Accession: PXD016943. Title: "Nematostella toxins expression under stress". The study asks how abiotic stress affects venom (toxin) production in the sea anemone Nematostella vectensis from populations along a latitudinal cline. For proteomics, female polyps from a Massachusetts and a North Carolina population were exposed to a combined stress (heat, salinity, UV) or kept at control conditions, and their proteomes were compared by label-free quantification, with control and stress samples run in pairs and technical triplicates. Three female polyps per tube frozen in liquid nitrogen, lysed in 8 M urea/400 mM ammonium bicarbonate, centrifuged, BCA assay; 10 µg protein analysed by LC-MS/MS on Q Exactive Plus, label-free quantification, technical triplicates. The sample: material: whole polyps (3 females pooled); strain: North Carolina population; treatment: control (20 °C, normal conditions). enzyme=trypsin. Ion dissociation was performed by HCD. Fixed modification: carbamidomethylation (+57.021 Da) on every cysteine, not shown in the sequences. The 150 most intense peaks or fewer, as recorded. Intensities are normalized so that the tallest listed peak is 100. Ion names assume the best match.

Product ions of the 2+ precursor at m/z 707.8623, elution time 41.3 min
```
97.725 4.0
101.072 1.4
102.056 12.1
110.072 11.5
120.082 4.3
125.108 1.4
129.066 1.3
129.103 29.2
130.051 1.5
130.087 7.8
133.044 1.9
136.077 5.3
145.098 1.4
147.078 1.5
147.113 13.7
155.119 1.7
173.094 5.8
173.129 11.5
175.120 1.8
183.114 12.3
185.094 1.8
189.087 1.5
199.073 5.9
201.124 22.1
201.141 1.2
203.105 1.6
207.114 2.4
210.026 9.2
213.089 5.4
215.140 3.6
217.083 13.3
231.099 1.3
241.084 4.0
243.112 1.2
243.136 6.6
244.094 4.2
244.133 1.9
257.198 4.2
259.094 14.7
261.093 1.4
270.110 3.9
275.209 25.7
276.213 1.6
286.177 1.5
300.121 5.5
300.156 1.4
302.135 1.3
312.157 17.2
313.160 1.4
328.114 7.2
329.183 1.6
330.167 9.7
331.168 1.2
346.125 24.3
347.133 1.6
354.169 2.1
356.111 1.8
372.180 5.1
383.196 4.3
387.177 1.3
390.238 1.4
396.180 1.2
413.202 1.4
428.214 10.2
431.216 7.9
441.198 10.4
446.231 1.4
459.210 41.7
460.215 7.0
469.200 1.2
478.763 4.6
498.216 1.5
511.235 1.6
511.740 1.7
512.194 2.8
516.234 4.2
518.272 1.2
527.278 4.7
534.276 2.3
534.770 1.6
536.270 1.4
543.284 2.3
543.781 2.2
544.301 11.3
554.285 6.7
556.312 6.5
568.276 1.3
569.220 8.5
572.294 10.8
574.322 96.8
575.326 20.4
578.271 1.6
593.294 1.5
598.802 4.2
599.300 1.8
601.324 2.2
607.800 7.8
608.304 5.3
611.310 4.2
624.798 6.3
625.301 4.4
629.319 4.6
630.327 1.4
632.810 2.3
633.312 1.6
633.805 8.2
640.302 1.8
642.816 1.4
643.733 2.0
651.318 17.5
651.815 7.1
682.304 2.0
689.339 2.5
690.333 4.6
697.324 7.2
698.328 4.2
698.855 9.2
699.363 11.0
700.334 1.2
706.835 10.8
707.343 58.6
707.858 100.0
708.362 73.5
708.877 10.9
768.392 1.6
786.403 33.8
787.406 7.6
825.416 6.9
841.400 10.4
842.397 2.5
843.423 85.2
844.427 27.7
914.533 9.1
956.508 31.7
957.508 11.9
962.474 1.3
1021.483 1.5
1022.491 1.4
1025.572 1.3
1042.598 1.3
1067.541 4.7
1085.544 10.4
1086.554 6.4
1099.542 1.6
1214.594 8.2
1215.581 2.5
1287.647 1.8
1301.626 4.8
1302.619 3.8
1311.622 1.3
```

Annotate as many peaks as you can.
147.113	y1 +K
275.209	y2 +K
390.238	y3 +D
574.322	y5 +PS
786.403	y7 +PD
843.423	y8 +G
956.508	y9 +L
1085.544	y10 +E
543.284	y10 2+
1214.594	y11 +E
607.800	y11 2+
1301.626	y12 +S
651.318	y12 2+
201.124	b2 +LS
330.167	b3 +E
459.210	b4 +E
572.294	b5 +L
629.319	b6 +G
841.400	b8 +PD
129.103	y1-H2O
130.087	y1-NH3
257.198	y2-H2O
556.312	y5-H2O
768.392	y7-H2O
825.416	y8-H2O
1067.541	y10-H2O
534.276	y10-H2O 2+
534.770	y10-NH3 2+
183.114	b2-H2O
312.157	b3-H2O
441.198	b4-H2O
554.285	b5-H2O
611.310	b6-H2O
173.129	a2
431.216	a4
544.301	a5
601.324	a6
698.855	parent-H2O 2+
707.858	parent 2+
185.094	internal PS
189.087	internal SE-CO
199.073	internal SE-H2O
213.089	internal PD
215.140	internal EL-CO
217.083	internal SE
231.099	internal EE-CO
241.084	internal EE-H2O
243.136	internal EL
259.094	internal EE
270.110	internal GPD
300.121	internal DPS
300.156	internal ELG
328.114	internal SEE-H2O
346.125	internal SEE
354.169	internal EEL-H2O
372.180	internal EEL
383.196	internal LGPD
428.214	internal PSDK
102.056	Imm-E
276.213	y2 M+1
313.160	b3-H2O M+1
331.168	b3 M+1
460.215	b4 M+1
543.781	y10 2+ M+1
575.326	y5 M+1
608.304	y11 2+ M+1
630.327	b6 M+1
651.815	y12 2+ M+1
699.363	parent-H2O 2+ M+1
708.362	parent 2+ M+1
787.406	y7 M+1
842.397	b8 M+1
844.427	y8 M+1
957.508	y9 M+1
1086.554	y10 M+1
1302.619	y12 M+1

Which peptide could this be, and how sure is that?
LSEELGPDPSDKK, 99%

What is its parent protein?
Citrate synthase (NEMVEDRAFT_v1g82156, A7RI62), residues 283 to 295.

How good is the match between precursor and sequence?
Using the theoretical m/z of 707.8566, one obtains an error of +8.0 ppm.